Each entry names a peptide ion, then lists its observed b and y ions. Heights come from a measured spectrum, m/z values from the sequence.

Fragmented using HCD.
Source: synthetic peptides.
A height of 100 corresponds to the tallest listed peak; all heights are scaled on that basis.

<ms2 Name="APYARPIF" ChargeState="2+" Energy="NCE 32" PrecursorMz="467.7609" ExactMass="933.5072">
<mass_to_charge>166.086 169.097 332.160 376.223 432.242 532.324 559.299 603.361 766.425 769.436 863.477</mass_to_charge>
<rel>7 12 2 5 42 6 3 54 100 2 14</rel>
<assignment>"y1" "b2" "b3" "y3" "y7^2" "y4" "b5" "y5" "y6" "b7" "y7"</assignment>
</ms2>

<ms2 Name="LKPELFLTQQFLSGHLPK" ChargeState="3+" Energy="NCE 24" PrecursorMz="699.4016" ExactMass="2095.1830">
<mass_to_charge>147.113 242.186 244.166 551.330 599.845 628.343 638.362 751.446 758.420 814.962 870.478 879.483 898.515 927.020 928.009 1026.573 1154.632 1255.679</mass_to_charge>
<rel>1 17 5 3 1 3 5 4 4 3 1 3 4 3 100 3 3 1</rel>
<assignment>"y1" "b2" "y2" "y5" "b10^2" "y11^2" "y6" "y7" "y13^2" "y14^2" "b15^2" "y15^2" "y8" "b16^2" "y16^2" "y9" "y10" "y11"</assignment>
</ms2>

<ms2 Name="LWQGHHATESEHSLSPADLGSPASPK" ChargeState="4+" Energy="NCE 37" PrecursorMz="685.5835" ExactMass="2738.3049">
<mass_to_charge>147.113 244.166 250.147 300.171 331.198 402.235 428.229 466.230 471.881 499.287 500.892 520.275 530.752 567.597 586.320 599.948 622.310 623.627 638.789 643.341 661.970 707.318 732.378 750.834 756.425 759.369 807.376 830.406 850.892 871.452 899.419 931.453 934.937 942.489 992.451 1039.542 1060.496 1126.574 1276.571 1413.629</mass_to_charge>
<rel>18 93 21 28 36 10 4 3 3 78 5 6 3 3 24 3 11 6 3 100 3 23 2 27 19 9 9 9 20 23 4 5 4 7 21 12 5 8 11 3</rel>
<assignment>"y1" "y2" "y5^2" "b2" "y3" "y4" "b3" "b8^2" "b12^3" "y5" "b13^3" "y11^2" "b9^2" "b15^3" "y6" "b16^3" "b5" "b17^3" "b11^2" "y7" "b18^3" "b12^2" "y15^2" "b13^2" "y8" "b6" "b14^2" "b7" "b15^2" "y9" "b16^2" "b8" "b17^2" "y10" "b18^2" "y11" "b9" "y12" "b11" "b12"</assignment>
</ms2>

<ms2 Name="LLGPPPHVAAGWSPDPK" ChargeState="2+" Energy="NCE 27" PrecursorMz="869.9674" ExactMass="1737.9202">
<mass_to_charge>147.113 244.166 284.197 456.245 543.277 679.846 712.414 728.373 748.388 756.883 811.482 813.425 928.452 1027.521 1196.657 1261.632 1283.690 1358.685 1495.769</mass_to_charge>
<rel>2 100 2 9 6 7 3 32 2 51 6 8 9 3 3 3 9 11 46</rel>
<assignment>"y1" "y2" "b3" "y4" "y5" "y13^2" "b7" "y14^2" "b15^2" "y15^2" "b8" "y16^2" "y9" "y10" "b12" "y12" "b13" "y13" "b15"</assignment>
</ms2>

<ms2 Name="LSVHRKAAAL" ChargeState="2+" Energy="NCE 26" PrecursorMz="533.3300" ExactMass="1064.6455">
<mass_to_charge>383.738 432.264 433.272 467.783 476.788 766.468</mass_to_charge>
<rel>20 60 40 100 80 20</rel>
<assignment>"y7^2" "b8^2" "y8^2" "b9^2" "y9^2" "y7"</assignment>
</ms2>

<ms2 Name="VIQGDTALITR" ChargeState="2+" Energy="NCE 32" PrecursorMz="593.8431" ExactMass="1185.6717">
<mass_to_charge>175.119 213.160 276.167 341.218 389.251 487.767 502.335 573.372 674.420 789.446 846.468 974.527 1087.611</mass_to_charge>
<rel>10 18 15 5 17 4 23 17 33 15 100 100 3</rel>
<assignment>"y1" "b2" "y2" "b3" "y3" "y9^2" "y4" "y5" "y6" "y7" "y8" "y9" "y10"</assignment>
</ms2>

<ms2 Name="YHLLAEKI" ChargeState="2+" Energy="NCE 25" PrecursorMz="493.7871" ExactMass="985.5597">
<mass_to_charge>132.102 260.197 301.130 389.239 412.255 414.214 460.277 527.298 573.361 598.335 686.445 727.377 855.472</mass_to_charge>
<rel>25 25 100 7 54 40 20 10 35 19 81 56 12</rel>
<assignment>"y1" "y2" "b2" "y3" "y7^2" "b3" "y4" "b4" "y5" "b5" "y6" "b6" "b7"</assignment>
</ms2>

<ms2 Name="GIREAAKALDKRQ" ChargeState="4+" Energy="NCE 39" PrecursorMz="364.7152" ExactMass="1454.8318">
<mass_to_charge>147.076 171.113 216.140 303.178 327.214 330.195 365.714 399.235 431.272 456.257 527.294 546.299 598.331 659.383 726.426 730.421</mass_to_charge>
<rel>18 9 4 49 37 9 10 11 100 23 26 49 15 18 7 28</rel>
<assignment>"y1" "b2" "y3^2" "y2" "b3" "y5^2" "y6^2" "b8^2" "y3" "b4" "b5" "y4" "b6" "y5" "b7" "y6"</assignment>
</ms2>

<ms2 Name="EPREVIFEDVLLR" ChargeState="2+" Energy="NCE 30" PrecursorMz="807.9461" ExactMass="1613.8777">
<mass_to_charge>175.119 500.355 615.382 694.898 743.425 744.425 891.493 1000.510 1004.578 1103.646 1115.537 1232.688 1440.773</mass_to_charge>
<rel>5 12 2 2 100 37 2 1 2 1 4 2 2</rel>
<assignment>"y1" "y4" "y5" "y11^2" "y12^2" "y6" "y7" "b8" "y8" "y9" "b9" "y10" "b12"</assignment>
</ms2>